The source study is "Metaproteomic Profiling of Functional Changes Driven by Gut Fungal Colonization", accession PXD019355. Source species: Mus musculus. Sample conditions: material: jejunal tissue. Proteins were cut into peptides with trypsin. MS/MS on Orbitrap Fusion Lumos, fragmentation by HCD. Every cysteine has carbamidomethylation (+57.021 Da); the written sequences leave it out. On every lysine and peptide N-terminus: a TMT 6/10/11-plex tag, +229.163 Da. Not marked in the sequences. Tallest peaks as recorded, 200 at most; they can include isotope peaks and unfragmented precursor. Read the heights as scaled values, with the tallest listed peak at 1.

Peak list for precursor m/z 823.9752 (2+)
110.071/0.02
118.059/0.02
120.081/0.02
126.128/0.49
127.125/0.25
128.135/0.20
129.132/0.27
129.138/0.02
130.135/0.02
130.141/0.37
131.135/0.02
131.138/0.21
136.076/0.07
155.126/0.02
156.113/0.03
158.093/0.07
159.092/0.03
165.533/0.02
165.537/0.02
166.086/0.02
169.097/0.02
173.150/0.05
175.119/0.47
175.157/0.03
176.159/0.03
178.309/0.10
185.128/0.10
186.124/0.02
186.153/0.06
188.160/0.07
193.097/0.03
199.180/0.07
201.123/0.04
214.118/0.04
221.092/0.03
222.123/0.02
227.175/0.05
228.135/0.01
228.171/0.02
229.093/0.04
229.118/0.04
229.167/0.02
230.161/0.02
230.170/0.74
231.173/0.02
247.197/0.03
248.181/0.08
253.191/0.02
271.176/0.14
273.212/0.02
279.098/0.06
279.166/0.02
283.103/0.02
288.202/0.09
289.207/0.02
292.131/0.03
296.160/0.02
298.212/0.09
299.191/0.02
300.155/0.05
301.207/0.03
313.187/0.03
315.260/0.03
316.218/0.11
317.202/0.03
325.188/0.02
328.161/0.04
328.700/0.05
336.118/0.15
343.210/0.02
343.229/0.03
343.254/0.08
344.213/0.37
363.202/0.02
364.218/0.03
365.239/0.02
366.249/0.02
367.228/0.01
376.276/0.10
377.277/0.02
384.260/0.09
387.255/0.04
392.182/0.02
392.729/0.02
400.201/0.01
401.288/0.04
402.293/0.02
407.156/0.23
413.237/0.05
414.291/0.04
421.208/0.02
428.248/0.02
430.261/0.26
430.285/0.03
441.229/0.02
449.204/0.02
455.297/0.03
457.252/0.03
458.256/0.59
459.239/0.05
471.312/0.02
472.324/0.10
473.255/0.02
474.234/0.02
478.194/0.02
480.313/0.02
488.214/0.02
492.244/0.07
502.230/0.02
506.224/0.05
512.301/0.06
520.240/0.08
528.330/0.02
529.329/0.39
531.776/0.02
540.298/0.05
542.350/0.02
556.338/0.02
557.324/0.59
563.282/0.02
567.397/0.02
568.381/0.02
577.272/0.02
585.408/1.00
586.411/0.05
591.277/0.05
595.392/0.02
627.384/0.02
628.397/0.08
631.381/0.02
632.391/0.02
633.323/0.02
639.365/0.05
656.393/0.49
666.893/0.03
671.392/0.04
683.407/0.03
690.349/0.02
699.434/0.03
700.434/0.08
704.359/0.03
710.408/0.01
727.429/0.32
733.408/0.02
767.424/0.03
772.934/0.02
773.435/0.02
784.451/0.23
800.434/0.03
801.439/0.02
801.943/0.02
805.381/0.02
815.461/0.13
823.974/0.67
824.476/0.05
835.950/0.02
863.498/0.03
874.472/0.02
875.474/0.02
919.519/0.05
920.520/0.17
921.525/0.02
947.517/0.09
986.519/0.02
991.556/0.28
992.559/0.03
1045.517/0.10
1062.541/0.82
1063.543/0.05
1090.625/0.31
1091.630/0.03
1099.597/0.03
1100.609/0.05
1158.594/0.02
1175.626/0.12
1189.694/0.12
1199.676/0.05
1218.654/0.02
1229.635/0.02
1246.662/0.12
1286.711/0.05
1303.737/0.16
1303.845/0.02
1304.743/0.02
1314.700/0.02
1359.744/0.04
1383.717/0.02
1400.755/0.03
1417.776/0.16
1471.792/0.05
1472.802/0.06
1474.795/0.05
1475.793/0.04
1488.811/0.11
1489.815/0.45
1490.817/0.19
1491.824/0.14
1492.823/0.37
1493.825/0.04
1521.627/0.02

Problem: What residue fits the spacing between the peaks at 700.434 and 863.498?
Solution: The spacing comes out at 163.064. That corresponds to tyrosine (Y), residue mass 163.063.

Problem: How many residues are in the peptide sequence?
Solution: Number of residues: 13.

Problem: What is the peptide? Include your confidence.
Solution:
  NNVVAGYDIALLR [confident]

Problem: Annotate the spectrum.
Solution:
- 126.128: reporter
- 127.125: reporter
- 128.135: reporter
- 129.132: reporter
- 129.138: reporter
- 130.135: reporter
- 130.141: reporter
- 131.135: reporter
- 131.138: reporter
- 136.076: Y immonium
- 158.093: y1-NH3
- 175.119: y1
- 185.128: internal IA
- 186.124: internal NV-CO
- 193.097: internal GY-CO
- 199.180: internal LL-CO
- 201.123: internal DI-CO
- 214.118: internal NV
- 221.092: internal GY
- 227.175: internal LL
- 228.135: internal VAG
- 229.118: internal DI
- 230.170: whole tag
- 231.173: whole tag M+1
- 271.176: y2-NH3
- 279.098: internal YD
- 288.202: y2
- 289.207: y2 M+1
- 292.131: internal AGY
- 298.212: internal IAL
- 300.155: internal DIA
- 313.187: internal NVV
- 316.218: a1
- 336.118: internal GYD
- 344.213: b1
- 384.260: y3-NH3
- 392.182: internal YDI
- 401.288: y3
- 402.293: y3 M+1
- 407.156: internal AGYD
- 413.237: internal DIAL
- 430.261: a2
- 441.229: b2-NH3
- 449.204: internal GYDI
- 455.297: y4-NH3
- 458.256: b2
- 472.324: y4
- 529.329: a3
- 540.298: b3-NH3
- 557.324: b3
- 568.381: y5-NH3
- 585.408: y5
- 586.411: y5 M+1
- 628.397: a4
- 639.365: b4-NH3
- 656.393: b4
- 683.407: y6-NH3
- 699.434: a5
- 700.434: y6
- 710.408: b5-NH3
- 727.429: b5
- 767.424: b6-NH3
- 784.451: b6
- 815.461: parent-NH3++
- 823.974: parent++
- 824.476: parent++ M+1
- 863.498: y7
- 919.519: a7
- 920.520: y8
- 921.525: y8 M+1
- 947.517: b7
- 991.556: y9
- 992.559: y9 M+1
- 1045.517: b8-NH3
- 1062.541: b8
- 1063.543: b8 M+1
- 1090.625: y10
- 1091.630: y10 M+1
- 1158.594: b9-NH3
- 1175.626: b9
- 1189.694: y11
- 1229.635: b10-NH3
- 1246.662: b10
- 1286.711: y12-NH3
- 1303.737: y12
- 1304.743: y12 M+1
- 1359.744: b11

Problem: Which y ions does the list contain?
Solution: y1, y2, y3, y4, y5, y6, y7, y8, y9, y10, y11 and y12.

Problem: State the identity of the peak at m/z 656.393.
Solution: The peak at m/z 656.393 is b4: the first 4 residues (NNVV), charge 1+.

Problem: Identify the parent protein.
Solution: Chymotrypsin-like elastase family member 1 (Cela1, Q91X79), residues 112 to 124.

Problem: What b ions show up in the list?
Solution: b1, b2, b3, b4, b5, b6, b7, b8, b9, b10 and b11.